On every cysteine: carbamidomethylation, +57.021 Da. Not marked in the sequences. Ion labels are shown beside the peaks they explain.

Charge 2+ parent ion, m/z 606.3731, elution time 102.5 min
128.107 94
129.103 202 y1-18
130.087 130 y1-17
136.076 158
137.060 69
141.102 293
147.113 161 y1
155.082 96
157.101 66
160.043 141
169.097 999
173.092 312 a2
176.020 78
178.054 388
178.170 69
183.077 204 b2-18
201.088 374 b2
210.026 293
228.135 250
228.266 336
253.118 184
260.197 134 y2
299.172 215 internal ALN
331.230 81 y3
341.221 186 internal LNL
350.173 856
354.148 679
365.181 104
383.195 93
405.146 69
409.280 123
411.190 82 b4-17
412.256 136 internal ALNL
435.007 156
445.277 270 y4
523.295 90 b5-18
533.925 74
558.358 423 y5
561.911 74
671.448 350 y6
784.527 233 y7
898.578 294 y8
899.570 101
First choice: EALNLIINAIK
Conf.: firm
Modified residues: none
Chemical formula: C55H98N14O16
Monoisotopic mass: 1210.7285 Da
Matched intensity: 40%
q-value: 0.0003
Observed mass: 1210.732 Da
Residues the ladder does not order: E1-A2

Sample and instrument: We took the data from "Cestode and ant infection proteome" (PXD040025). Species sampled: Temnothorax nylanderi. The study asks how the cestode Anomotaenia brevis changes its ant intermediate host Temnothorax nylanderi, which lives longer and changes behaviour and colour when infected. Haemolymph proteomes of infected ants and uninfected ants were compared to find parasite-secreted proteins and shifts in host proteins. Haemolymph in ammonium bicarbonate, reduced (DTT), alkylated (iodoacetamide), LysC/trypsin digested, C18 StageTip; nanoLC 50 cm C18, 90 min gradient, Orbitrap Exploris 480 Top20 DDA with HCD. Digestion of the proteins employed trypsin. Note that fragmentation was by HCD.